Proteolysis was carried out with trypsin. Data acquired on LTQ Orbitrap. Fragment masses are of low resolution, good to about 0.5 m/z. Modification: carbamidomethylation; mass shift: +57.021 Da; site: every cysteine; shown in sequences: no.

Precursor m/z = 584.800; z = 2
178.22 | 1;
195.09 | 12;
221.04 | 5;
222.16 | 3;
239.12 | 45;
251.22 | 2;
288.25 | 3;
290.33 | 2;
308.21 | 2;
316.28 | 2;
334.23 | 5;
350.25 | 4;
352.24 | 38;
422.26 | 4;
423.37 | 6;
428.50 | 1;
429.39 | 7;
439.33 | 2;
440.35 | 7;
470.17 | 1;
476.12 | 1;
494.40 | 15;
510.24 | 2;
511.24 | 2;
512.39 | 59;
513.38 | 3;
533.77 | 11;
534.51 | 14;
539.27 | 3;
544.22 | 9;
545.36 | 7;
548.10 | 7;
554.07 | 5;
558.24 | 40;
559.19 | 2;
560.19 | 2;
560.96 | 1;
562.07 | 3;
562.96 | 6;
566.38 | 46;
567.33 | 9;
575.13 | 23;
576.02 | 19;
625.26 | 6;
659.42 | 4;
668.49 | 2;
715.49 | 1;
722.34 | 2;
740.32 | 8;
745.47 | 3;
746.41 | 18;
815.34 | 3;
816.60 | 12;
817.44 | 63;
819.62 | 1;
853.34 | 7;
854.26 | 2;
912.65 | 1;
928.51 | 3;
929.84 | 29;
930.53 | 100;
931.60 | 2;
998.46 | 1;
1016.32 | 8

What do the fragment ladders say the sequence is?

Precursor: m/z 584.800; charge: 2+; neutral mass: 1167.585 Da.

The y series is read from the C-terminus and starts from water plus a proton (19.018):
y2 316.28: +297.26 = a gap that fits C(+57.02) + H (order open)
y3 429.39: +113.11 = L/I
y4 544.22: +114.83 = D
y5 659.42: +115.20 = D
y6 746.41: +86.99 = S
y7 817.44: +71.03 = A
y8 930.53: +113.09 = L/I
Last y -> MH+ (whole peptide): 238.06 = a gap that fits H + T (order open)

b series, N-terminal end first, starting from the mass of a proton (1.007):
b2 239.12: +238.11 = a gap that fits H + T (order open)
b3 352.24: +113.12 = L/I
b4 423.37: +71.13 = A
b5 510.24: +86.87 = S
b6 625.26: +115.02 = D
b7 740.32: +115.06 = D
b8 853.34: +113.02 = L/I
The last b ion falls 297.24 short of MH+ minus water, which corresponds to a gap that fits C(+57.02) + H (order open)

Result: [gap 238.11]LASDDL[gap 297.26], incomplete where a mass is shown. I and L are not distinguished.

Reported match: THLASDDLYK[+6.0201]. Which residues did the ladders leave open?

238.11: TH, 238.107 by calculation
297.26: YK[+6.0201], 297.178 by calculation
The peptide's calculated mass is 1167.587 Da.

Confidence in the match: confident, 99%
Labelled peaks:
ion	m/z
b2-H2O+	221.04
b2+	239.12
y2+	316.28
b3-H2O+	334.23
b3+	352.24
b4+	423.37
y3+	429.39
b5+	510.24
y9++	534.51
y4+	544.22
b6+	625.26
y5+	659.42
b7-H2O+	722.34
b7+	740.32
y6+	746.41
y7+	817.44
b8+	853.34
b8+ isotope	854.26
y8+	930.53
y8+ isotope	931.60
b9-H2O+	998.46